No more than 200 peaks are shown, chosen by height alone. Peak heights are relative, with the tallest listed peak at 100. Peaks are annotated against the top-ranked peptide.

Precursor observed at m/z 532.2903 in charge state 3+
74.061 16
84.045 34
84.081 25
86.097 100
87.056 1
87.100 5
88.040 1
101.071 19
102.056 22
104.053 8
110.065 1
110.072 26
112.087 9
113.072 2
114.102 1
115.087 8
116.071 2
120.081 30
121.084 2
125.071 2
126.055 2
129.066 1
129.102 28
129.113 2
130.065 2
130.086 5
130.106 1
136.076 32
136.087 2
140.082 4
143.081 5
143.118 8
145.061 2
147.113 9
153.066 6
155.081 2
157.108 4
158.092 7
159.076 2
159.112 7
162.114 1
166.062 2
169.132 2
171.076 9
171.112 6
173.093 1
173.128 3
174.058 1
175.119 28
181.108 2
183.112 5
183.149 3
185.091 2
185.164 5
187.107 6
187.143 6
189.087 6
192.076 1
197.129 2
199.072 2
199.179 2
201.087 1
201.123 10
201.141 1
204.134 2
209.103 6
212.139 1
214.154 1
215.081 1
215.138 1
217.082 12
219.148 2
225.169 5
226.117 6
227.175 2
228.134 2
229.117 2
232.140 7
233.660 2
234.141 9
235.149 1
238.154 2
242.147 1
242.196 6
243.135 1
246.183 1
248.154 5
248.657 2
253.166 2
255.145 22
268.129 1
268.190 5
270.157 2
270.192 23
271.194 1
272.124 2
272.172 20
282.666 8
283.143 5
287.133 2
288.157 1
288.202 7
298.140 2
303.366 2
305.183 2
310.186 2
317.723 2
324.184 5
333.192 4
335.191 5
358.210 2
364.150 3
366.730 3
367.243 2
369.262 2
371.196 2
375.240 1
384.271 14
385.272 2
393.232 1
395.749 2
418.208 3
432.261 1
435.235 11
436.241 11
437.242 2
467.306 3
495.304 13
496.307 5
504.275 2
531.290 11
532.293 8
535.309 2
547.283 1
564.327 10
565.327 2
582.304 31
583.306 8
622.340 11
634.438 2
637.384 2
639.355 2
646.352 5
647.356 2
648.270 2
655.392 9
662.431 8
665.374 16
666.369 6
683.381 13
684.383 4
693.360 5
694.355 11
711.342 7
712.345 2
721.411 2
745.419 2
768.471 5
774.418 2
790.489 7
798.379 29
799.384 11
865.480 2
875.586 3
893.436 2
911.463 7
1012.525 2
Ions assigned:
175.12 → y1 +R
272.17 → y2 +P
435.24 → y3 +Y
582.30 → y4 +F
711.34 → y5 +E
798.38 → y6 +S
911.46 → y7 +L
270.19 → b2 +RI
367.24 → b3 +P
495.30 → b4 +Q
248.15 → b4 2+
683.38 → b6 +ST
157.11 → y1-H2O
158.09 → y1-NH3
255.15 → y2-NH3
418.21 → y3-NH3
283.14 → y4-NH3 2+
253.17 → b2-NH3
564.33 → b5-H2O
282.67 → b5-H2O 2+
665.37 → b6-H2O
333.19 → b6-H2O 2+
129.11 → a1
242.20 → a2
467.31 → a4
655.39 → a6
171.08 → int ST-H2O
173.13 → int LS-CO
183.11 → int LS-H2O
187.14 → int TL-CO
189.09 → int ST
197.13 → int TL-H2O
199.07 → int SE-H2O
201.12 → int LS
215.14 → int TL
217.08 → int SE
226.12 → int PQ
364.15 → int SEF
74.06 → immonium T
84.05 → immonium E-H2O
86.10 → immonium L/I
101.07 → immonium Q
102.06 → immonium E
112.09 → immonium R-NH3
120.08 → immonium F
136.08 → immonium Y
87.10 → immonium L/I iso1
121.08 → immonium F iso1
248.66 → b4 2+ iso1
271.19 → b2 iso1
496.31 → b4 iso1
565.33 → b5-H2O iso1
583.31 → y4 iso1
684.38 → b6 iso1
712.35 → y5 iso1
799.38 → y6 iso1
Peptide call: RIPQSTLSEFYPR with an M+1 precursor
How sure: 0.90
Chemical formula: C72H112N20O21
Theoretical neutral mass: 1592.8311 Da
Looks chimeric with: LVRPPVQIYGIEGR (3+, m/z 532.98): y2 232.14, b3 369.26, y5 531.29, b6 662.43, y6 694.36, b7 790.49

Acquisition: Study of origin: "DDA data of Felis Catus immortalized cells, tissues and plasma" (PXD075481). Species: Felis catus. Sample details: material: brain tissue; health: healthy. The protease here was trypsin. Run on Q Exactive HF, fragmented with HCD.